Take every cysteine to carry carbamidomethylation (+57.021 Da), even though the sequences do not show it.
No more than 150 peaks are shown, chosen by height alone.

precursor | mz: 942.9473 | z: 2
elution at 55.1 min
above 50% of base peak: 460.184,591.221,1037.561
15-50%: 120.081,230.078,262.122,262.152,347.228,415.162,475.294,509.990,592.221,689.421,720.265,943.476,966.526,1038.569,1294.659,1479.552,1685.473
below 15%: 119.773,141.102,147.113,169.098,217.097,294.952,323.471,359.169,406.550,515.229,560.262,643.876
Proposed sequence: [-17.0265]-QSFNMEQANYTIQSLK, 0.99
PTMs: cyclisation to pyroglutamate on the N-terminus; Share of listed intensity explained: 64%; Backbone bonds with an ion: 9 of 15; From protein: Charged multivesicular body protein 5 (CHMP5, Q9NZZ3); Location: 85-100; Taxon: Homo sapiens; Neutral mass: 1883.880 Da; Residues whose order the peaks leave open: Q1-N4, N9-Y10, T11-I12, S14-L15
Interpreted peaks: {"120.081": "imm(F)", "147.113": "y1", "347.228": "y3", "460.184": "b4", "475.294": "y4", "591.221": "b5", "592.221": "b5 M+1", "689.421": "y6", "720.265": "b6", "966.526": "y8", "1037.561": "y9", "1038.569": "y9 M+1", "1294.659": "y11"}

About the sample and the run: The sample was prepared from Homo sapiens. Ions fragmented via HCD.